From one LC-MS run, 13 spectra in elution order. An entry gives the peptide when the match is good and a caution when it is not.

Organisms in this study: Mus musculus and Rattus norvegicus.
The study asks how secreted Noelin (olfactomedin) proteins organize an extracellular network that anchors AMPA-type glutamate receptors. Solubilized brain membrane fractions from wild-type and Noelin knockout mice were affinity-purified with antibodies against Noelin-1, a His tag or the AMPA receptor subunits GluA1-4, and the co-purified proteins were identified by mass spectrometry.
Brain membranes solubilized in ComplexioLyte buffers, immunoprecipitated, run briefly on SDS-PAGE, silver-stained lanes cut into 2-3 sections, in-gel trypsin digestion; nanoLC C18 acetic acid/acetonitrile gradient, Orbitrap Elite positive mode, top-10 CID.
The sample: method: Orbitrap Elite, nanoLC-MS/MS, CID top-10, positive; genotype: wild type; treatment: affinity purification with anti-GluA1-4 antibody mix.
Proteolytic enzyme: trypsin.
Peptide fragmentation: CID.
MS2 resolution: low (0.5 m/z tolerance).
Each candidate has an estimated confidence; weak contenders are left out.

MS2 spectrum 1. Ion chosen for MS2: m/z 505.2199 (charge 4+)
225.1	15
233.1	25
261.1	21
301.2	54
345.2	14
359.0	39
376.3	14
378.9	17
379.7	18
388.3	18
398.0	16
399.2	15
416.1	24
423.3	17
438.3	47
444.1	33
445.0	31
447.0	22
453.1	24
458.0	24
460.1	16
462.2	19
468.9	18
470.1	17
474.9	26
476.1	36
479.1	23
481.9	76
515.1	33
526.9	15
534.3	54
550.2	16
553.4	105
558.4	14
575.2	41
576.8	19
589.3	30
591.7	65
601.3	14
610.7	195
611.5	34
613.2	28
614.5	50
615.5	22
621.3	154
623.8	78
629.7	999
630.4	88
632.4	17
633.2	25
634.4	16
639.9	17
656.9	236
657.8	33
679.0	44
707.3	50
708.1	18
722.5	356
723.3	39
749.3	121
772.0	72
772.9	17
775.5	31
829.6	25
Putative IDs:
* MGGDDVMAC(pam)VHDDNGRVR (0.75)
* none of these (0.25)
Annotated peaks:
534.3 y9(2+)
553.4 y14(3+)
575.2 b6
610.7 y16(3+)
621.3 y10(2+)
629.7 y17(3+)
656.9 y11(2+)
722.5 y12(2+)
749.3 a8
772.0 y13(2+)
829.6 y14(2+)

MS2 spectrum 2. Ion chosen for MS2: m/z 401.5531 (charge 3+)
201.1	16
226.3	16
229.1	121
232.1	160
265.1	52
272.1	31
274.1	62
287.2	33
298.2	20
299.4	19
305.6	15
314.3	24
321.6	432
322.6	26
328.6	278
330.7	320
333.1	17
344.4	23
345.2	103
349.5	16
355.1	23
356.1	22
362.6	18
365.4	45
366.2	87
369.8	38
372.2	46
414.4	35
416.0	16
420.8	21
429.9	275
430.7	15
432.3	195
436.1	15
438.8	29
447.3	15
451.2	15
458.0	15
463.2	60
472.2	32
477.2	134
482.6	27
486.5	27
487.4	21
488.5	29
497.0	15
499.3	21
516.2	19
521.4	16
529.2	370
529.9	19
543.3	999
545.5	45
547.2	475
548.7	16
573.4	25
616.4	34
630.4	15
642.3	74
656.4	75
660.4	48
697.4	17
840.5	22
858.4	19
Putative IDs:
* EKRLT(fo)SDLGR (0.45)
* EK(fo)RLTSDLGR (0.20)
* (fo)-EKRLTSDLGR (0.20)
* none of these (0.15)
Annotated peaks, assuming the first:
232.1 y2
274.1 y5(2+)
328.6 b5(2+)
345.2 y3
372.2 b6(2+)
429.9 b7(2+)
477.2 b8-H2O(2+)
486.5 b8(2+)
499.3 a4
547.2 y5
656.4 b5
858.4 b7

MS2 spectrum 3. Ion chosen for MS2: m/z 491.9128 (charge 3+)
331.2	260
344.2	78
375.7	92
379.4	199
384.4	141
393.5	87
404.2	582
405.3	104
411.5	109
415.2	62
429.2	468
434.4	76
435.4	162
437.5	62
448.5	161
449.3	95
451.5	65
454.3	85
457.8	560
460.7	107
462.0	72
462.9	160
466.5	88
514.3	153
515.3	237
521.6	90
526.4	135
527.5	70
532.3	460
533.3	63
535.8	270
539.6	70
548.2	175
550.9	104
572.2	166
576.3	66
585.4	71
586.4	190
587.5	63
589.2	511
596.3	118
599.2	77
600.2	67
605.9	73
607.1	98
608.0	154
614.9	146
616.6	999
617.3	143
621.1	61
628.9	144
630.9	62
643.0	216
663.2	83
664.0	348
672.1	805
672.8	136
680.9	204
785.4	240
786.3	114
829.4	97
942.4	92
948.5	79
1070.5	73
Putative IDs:
* IQHFYN(-nh3)VGQWAK (0.70)
* none of these (0.30)
Annotated peaks:
393.5 y7(2+) or b6(2+)
404.2 y3
405.3 y3 13C
434.4 b7-H2O(2+)
462.9 b8-H2O(2+)
514.3 y4-H2O
526.4 b4
532.3 y4
533.3 y4 13C
535.8 b9(2+)
548.2 y9(2+)
589.2 y5
616.6 y10(2+)
628.9 b10(2+)
664.0 b11(2+)
680.9 y11(2+)
785.4 y7
942.4 b8
948.5 y8
1070.5 b9

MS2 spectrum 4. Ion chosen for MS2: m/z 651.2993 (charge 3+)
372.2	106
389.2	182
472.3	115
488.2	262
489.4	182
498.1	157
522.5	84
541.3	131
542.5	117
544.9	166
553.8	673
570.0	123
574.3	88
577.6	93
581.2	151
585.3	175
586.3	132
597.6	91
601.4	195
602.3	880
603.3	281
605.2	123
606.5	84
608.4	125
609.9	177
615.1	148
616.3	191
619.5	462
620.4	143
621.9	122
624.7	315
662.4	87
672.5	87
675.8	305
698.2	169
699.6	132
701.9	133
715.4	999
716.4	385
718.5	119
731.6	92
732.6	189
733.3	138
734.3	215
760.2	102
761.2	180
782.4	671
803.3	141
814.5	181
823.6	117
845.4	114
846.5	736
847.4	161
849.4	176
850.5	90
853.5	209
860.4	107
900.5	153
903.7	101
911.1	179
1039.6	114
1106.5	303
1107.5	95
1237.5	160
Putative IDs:
* MS(fo)MKEVDEQMLNVQNK (0.75)
* (fo)-MSMKEVDEQMLNVQNK (0.05)
* MSMK(fo)EVDEQMLNVQNK (0.05)
Annotated peaks, assuming the first:
372.2 y3-NH3
389.2 y3
544.9 b9-H2O(2+)
553.8 b9(2+)
585.3 y5-NH3
602.3 y5
603.3 y5 13C
609.9 y10(2+)
619.5 b10(2+)
675.8 b11(2+)
715.4 y6
716.4 y6 13C
733.3 b12(2+)
734.3 b6
782.4 b13(2+)
846.5 y7
847.4 y7 13C
849.4 b7
850.5 b7 13C
853.5 y14(2+)
903.7 b15(2+)
911.1 y15(2+)
1106.5 b9
1107.5 b9 13C
1237.5 b10

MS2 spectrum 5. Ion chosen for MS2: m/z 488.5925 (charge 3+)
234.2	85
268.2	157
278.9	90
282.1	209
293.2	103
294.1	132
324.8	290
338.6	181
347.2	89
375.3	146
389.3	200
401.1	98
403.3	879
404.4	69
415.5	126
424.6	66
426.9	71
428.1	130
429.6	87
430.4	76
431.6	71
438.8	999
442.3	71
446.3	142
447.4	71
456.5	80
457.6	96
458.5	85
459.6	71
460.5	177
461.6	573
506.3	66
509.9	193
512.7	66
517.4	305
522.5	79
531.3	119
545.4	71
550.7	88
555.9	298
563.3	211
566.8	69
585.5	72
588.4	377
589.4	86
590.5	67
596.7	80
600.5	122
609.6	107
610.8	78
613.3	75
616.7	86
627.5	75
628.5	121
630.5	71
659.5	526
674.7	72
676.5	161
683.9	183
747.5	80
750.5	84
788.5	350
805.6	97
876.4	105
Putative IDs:
* FRVC(cam)IDAGVGQ(deam)LK (0.95)
Modified residues: carbamidomethylation on C4 and deamidation on Q11
Chemical formula: C64H106N18O19S
Monoisotopic mass: 1462.7602 Da
Intensity explained: 29%
Bonds covered: 6 of 12
Annotated peaks:
282.1 b4(2+)
375.3 a3
389.3 y3
403.3 b3
404.4 b3 13C
442.3 y9-H2O(2+)
446.3 y4
460.5 b8(2+)
509.9 b9(2+)
531.3 y10(2+)
545.4 y5
563.3 b4
676.5 b5
788.5 y8

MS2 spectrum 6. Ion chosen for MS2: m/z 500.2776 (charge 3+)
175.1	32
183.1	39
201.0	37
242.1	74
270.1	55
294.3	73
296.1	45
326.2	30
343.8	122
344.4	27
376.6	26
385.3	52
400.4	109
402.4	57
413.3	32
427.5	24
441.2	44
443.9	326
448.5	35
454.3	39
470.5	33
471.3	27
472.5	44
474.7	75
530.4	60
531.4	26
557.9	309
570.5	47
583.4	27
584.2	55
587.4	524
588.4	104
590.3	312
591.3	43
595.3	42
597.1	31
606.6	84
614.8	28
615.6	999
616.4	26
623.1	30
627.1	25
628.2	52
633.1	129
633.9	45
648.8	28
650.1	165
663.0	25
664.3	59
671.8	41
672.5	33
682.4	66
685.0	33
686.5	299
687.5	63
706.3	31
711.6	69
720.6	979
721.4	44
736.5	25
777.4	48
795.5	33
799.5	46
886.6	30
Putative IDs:
* SS(-h2o)LDDLSIVGQVKR (0.65)
* S(-h2o)SLDDLSIVGQVKR (0.15)
* none of these (0.20)
Annotated peaks, assuming the first:
175.1 y1
242.1 a3
270.1 b3
343.8 y6(2+)
400.4 y7(2+)
402.4 y3
443.9 y8(2+)
530.4 y4
531.4 y4 13C
557.9 y10(2+)
587.4 y5
588.4 y5 13C
590.3 b12-H2O(2+)
595.3 b6-H2O
606.6 y11-H2O(2+)
615.6 y11(2+)
682.4 b7-H2O
686.5 y6
687.5 y6 13C
799.5 y7
886.6 y8

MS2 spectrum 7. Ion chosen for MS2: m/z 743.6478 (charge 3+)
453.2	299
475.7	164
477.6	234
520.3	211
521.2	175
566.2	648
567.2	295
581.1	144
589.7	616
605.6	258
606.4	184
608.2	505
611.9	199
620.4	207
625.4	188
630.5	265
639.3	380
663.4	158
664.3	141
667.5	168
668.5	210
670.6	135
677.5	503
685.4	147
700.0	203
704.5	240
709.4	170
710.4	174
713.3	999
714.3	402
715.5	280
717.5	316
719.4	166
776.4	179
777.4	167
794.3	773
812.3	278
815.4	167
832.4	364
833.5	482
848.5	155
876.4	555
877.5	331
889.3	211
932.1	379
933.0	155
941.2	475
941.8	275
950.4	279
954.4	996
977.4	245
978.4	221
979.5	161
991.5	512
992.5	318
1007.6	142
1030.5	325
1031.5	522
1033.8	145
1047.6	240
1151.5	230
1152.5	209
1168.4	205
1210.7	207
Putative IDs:
* YGKPGC(cam)NAETC(cam)DYFLS(fo)YR (0.85)
* none of these (0.15)
Modified residues: carbamidomethylation on C6, carbamidomethylation on C11 and formylation on S16
Chemical formula: C97H137N25O32S2
Monoisotopic mass: 2227.9303 Da
Intensity explained: 37%
Bonds covered: 11 of 17
Annotated peaks:
453.2 y3
566.2 y4
567.2 y4 13C
663.4 b6
677.5 b12(2+)
713.3 y5
714.3 y5 13C
832.4 b14(2+)
848.5 b8
876.4 y6
877.5 y6 13C
889.3 b15(2+)
941.2 y15(2+)
977.4 b9
991.5 y7
992.5 y7 13C
1033.8 y17(2+)
1151.5 y8
1152.5 y8 13C

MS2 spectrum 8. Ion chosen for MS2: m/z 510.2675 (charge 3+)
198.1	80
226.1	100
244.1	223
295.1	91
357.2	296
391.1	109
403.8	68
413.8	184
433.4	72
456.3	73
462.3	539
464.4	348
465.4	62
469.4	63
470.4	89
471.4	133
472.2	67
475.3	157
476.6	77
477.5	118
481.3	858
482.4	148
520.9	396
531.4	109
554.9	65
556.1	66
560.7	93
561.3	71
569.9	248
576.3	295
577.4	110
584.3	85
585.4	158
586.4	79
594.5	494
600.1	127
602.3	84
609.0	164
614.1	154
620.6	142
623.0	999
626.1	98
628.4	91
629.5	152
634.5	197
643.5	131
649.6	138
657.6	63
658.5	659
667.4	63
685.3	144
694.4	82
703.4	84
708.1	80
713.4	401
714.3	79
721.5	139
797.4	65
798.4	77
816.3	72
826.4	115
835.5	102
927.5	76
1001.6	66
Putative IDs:
* GS(-h2o)SAGFLTLHNAFPK (0.45)
* GSS(-h2o)AGFLTLHNAFPK (0.45)
Annotated peaks, assuming the first:
226.1 y2-H2O
244.1 y2
357.2 y6(2+)
391.1 y3
413.8 y7(2+)
462.3 y4
464.4 y8(2+)
477.5 b10(2+)
520.9 y9(2+)
569.9 b12(2+)
576.3 y5
577.4 y5 13C
584.3 b7-H2O
594.5 y10(2+)
602.3 b7
623.0 y11(2+)
634.5 b13-H2O(2+)
643.5 b13(2+)
658.5 y12(2+)
685.3 b8-H2O
703.4 b8
713.4 y6
714.3 y6 13C
798.4 b9-H2O
816.3 b9
826.4 y7
927.5 y8

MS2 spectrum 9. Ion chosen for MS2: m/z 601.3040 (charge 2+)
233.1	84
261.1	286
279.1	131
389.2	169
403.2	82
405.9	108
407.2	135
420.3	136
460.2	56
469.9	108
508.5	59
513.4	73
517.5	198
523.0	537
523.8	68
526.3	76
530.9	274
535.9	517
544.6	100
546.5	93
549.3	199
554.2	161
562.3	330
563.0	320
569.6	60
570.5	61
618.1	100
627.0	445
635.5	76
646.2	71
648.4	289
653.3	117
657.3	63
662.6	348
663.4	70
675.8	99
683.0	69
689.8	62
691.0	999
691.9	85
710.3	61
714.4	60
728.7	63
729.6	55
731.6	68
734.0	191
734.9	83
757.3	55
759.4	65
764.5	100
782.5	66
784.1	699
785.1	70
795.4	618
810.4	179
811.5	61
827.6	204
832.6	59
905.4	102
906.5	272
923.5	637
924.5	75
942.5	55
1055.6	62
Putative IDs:
* (fo)-IHQFVEC(cam)LK (0.75)
* none of these (0.25)
Annotated peaks:
261.1 b2-H2O
279.1 b2
389.2 b3-H2O
403.2 y3-NH3
407.2 b3
420.3 y3
526.3 a4
530.9 y8(2+)
549.3 y4
554.2 b4
635.5 b5-H2O
648.4 y5
653.3 b5
764.5 b6-H2O
782.5 b6
795.4 y6
905.4 y7-H2O
906.5 y7-NH3
923.5 y7
942.5 b7
1055.6 b8

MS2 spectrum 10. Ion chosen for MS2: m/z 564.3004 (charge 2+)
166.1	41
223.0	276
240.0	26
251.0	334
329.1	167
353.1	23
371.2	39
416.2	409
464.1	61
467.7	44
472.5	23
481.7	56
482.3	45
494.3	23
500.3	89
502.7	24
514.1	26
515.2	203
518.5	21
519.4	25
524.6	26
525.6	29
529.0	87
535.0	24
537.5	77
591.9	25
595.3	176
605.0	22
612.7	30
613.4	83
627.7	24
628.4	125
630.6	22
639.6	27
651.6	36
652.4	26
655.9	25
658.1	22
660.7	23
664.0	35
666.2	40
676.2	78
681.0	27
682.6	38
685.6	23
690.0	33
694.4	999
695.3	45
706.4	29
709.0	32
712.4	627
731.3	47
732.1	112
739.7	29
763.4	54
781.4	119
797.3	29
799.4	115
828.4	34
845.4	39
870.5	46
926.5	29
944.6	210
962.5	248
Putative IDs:
* EKLELVSYF (0.99)
Modified residues: none
Chemical formula: C54H82N10O16
Monoisotopic mass: 1126.5910 Da
Intensity explained: 69%
Bonds covered: 7 of 8
Annotated peaks:
166.1 y1
240.0 b2-H2O
251.0 b4(2+)
329.1 y2
371.2 b3
416.2 y3
482.3 b4-H2O
500.3 b4
515.2 y4
595.3 b5-H2O
613.4 b5
628.4 y5
694.4 b6-H2O
712.4 b6
781.4 b7-H2O
799.4 b7
870.5 y7
944.6 b8-H2O
962.5 b8

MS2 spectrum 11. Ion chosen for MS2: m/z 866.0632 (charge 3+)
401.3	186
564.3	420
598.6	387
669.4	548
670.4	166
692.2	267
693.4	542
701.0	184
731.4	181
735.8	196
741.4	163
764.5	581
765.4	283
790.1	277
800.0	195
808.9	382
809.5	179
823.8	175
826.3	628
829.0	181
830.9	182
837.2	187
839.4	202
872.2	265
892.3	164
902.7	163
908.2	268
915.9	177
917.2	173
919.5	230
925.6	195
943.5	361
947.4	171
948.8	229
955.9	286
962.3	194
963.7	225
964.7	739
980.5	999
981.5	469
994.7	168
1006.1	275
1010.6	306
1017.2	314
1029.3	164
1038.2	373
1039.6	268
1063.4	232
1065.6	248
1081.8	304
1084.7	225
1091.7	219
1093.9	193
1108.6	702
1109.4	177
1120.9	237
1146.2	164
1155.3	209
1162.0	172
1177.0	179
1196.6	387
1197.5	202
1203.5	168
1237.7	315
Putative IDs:
* K(fo)IDHFPEDADYEQDTAEYLLR (0.75)
* (fo)-KIDHFPEDADYEQDTAEYLLR (0.10)
* none of these (0.15)
Annotated peaks, assuming the first:
401.3 y3
564.3 y4
598.6 b10(2+)
669.4 b5
670.4 b5 13C
693.4 y5
701.0 y11(2+)
764.5 y6
765.4 y6 13C
800.0 b13-H2O(2+)
808.9 b13(2+)
915.9 y15(2+)
917.2 b15(2+)
943.5 b16-H2O(2+)
964.7 y16(2+)
980.5 y8
981.5 y8 13C
1010.6 b8
1017.2 b17(2+)
1038.2 y17(2+)
1108.6 y9
1109.4 y9 13C
1146.2 b19-H2O(2+)
1155.3 b19(2+) or y19-H2O(2+)
1196.6 b10
1197.5 b10 13C
1237.7 y10

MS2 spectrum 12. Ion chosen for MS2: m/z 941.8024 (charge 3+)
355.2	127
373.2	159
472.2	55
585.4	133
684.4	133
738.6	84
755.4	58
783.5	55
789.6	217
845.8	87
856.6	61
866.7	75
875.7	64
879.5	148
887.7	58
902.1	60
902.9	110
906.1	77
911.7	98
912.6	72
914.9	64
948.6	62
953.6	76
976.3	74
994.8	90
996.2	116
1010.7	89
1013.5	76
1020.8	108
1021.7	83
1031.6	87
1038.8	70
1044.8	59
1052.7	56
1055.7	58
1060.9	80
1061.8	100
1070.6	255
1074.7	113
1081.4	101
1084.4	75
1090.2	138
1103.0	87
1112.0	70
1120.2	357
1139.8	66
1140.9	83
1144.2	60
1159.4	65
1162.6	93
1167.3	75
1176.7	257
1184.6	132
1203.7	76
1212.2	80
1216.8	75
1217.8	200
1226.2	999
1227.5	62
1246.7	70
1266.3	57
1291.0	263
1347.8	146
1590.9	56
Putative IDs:
* ERLDQLFEMAD(-h2o)QYQYQVVLVEPK (0.50)
* ERLDQLFE(-h2o)MADQYQYQVVLVEPK (0.05)
* none of these (0.45)
Annotated peaks, assuming the first:
355.2 y3-H2O
373.2 y3
472.2 y4
585.4 y5
684.4 y6
738.6 y12-H2O(2+)
755.4 b6
783.5 y7
911.7 y8
912.6 y8 13C
1013.5 b8-H2O
1020.8 b16(2+)
1031.6 b8
1061.8 b17-H2O(2+)
1070.6 b17(2+)
1074.7 y9
1120.2 b18(2+)
1162.6 b9
1176.7 b19(2+)
1184.6 y10-H2O
1226.2 b20(2+)
1291.0 b21(2+)
1347.8 y22(2+) or y11-H2O
1590.9 y13

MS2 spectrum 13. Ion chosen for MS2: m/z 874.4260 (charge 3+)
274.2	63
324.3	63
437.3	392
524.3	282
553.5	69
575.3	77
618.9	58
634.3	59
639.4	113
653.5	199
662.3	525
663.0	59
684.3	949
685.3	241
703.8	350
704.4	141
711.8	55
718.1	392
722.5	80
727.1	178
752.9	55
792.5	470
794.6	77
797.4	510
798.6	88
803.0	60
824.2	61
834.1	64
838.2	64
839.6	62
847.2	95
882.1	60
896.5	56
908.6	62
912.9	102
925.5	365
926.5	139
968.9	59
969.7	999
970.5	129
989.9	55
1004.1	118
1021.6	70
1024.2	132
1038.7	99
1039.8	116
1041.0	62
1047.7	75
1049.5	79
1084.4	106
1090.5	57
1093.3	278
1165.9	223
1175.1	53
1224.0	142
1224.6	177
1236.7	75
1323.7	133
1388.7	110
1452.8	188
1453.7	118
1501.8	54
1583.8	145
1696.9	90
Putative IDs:
* IPLIPSTPEEMS(fo)EMLQLC(cam)SYVR (0.45)
* IPLIPS(fo)TPEEMSEMLQLC(cam)SYVR (0.15)
* IPLIPST(fo)PEEMSEMLQLC(cam)SYVR (0.10)
* none of these (0.30)
Annotated peaks, assuming the first:
274.2 y2
324.3 b3
437.3 y3 or b4
524.3 y4
653.5 b12-H2O(2+)
662.3 b12(2+)
684.3 y5
685.3 y5 13C
704.4 b7-H2O
718.1 b13-H2O(2+)
722.5 b7
727.1 b13(2+)
792.5 b14(2+)
797.4 y6
798.6 y6 13C
912.9 b16(2+)
925.5 y7
926.5 y7 13C
969.7 b17(2+)
1038.7 y8
1049.5 b18(2+)
1093.3 b19(2+) or y18(2+)
1224.0 b21(2+)
1323.7 b12
1452.8 b13
1453.7 b13 13C
1583.8 b14
1696.9 b15